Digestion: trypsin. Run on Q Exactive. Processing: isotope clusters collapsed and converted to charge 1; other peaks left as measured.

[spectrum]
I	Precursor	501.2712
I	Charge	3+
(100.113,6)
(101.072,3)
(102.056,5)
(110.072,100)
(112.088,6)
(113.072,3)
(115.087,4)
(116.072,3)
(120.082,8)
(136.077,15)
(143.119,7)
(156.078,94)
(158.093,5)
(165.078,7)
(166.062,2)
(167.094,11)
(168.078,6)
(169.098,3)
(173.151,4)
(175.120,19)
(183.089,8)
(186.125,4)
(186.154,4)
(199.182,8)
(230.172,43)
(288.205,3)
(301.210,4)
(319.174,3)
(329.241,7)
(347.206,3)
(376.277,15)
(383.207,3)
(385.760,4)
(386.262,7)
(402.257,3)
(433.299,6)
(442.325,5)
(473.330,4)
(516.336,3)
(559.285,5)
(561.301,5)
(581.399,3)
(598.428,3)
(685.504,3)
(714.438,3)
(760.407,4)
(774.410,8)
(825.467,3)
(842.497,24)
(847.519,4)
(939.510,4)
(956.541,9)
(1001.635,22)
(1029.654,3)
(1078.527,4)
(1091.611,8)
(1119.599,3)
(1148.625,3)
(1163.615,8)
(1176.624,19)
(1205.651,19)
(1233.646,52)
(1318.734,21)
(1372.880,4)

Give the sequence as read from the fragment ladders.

The precursor at m/z 501.2712, charge 3+, has a neutral mass of 1500.792 Da.

b ions read from the N-terminal end; the starting point is a proton (1.007):
b1 329.241: +328.234 = V with the terminal +229.16
b2 442.325: +113.084 = L/I
b3 598.428: +156.103 = R
b5 842.497: +244.069 = a gap that may be D + E, or M(+15.99) + P (this step gives no order)
b6 956.541: +114.044 = N
b7 1119.599: +163.058 = Y
b8 1176.624: +57.025 = G
b9 1233.646: +57.022 = G
From the last b ion to the whole peptide (MH+ - H2O): 250.14 = a gap that may be H + L/I (this step gives no order)

What the steps support is (+229.16)-VLR<244.069>NYGG<250.14>; they leave the rest open. I and L are not distinguished.

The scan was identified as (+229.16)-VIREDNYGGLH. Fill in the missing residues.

244.069 Da is ED, whose residues add up to 244.070.
250.14 Da is LH, whose residues add up to 250.143.
Total: 1500.789 Da calculated, 1500.792 Da from the precursor.

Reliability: secure, 99%
Peak identities: imm. E at 102.06, imm. H at 110.07, imm. R-17 at 112.09, imm. Y at 136.08, y1 at 156.08, cleaved tag at 230.17, b1 at 329.24, y4 at 383.21, b2 at 442.33, b3-17 at 581.40, b3 at 598.43, b5-17 at 825.47, b5 at 842.50, b6-17 at 939.51, b6 at 956.54, a7 at 1091.61, b7 at 1119.60, a8 at 1148.63, b8 at 1176.62, a9 at 1205.65, b9 at 1233.65